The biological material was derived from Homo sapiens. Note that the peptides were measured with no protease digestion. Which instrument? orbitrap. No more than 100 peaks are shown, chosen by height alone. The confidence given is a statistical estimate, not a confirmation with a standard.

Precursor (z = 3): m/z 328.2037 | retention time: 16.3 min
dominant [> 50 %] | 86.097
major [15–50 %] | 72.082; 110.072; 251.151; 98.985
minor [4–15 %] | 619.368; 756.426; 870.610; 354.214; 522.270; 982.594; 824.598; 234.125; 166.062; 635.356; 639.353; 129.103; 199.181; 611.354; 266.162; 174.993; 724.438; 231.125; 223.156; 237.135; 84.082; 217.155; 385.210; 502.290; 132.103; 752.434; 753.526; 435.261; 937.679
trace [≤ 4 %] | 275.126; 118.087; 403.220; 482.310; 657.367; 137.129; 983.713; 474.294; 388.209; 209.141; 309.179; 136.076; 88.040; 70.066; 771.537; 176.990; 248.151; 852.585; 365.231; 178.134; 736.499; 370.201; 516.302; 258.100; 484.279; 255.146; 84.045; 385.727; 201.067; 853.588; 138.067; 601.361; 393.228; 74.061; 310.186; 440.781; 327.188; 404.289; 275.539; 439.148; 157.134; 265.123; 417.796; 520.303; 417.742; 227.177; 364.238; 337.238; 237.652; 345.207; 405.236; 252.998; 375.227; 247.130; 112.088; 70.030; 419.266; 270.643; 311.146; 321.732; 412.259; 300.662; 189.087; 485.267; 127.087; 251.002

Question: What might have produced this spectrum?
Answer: ILHHKHVV (99%)

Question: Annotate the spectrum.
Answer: 118.087 y1, 217.155 y2, 354.214 y3, 482.310 y4, 619.368 y5, 310.186 y5²⁺, 756.426 y6, 435.261 y7²⁺, 227.177 b2, 364.238 b3, 251.151 b4²⁺, 370.201 y6-NH3²⁺, 199.181 a2, 982.594 precursor, 209.141 int. HV-CO, 237.135 int. HV, 247.130 int. HH-CO, 266.162 int. HK, 275.126 int. HH, 365.231 int. KHV, 388.209 int. LHH, 403.220 int. HHK, 502.290 int. HKHV, 516.302 int. LHHK, 72.082 imm(V), 84.082 imm(K-NH3), 86.097 imm(L/I), 110.072 imm(H)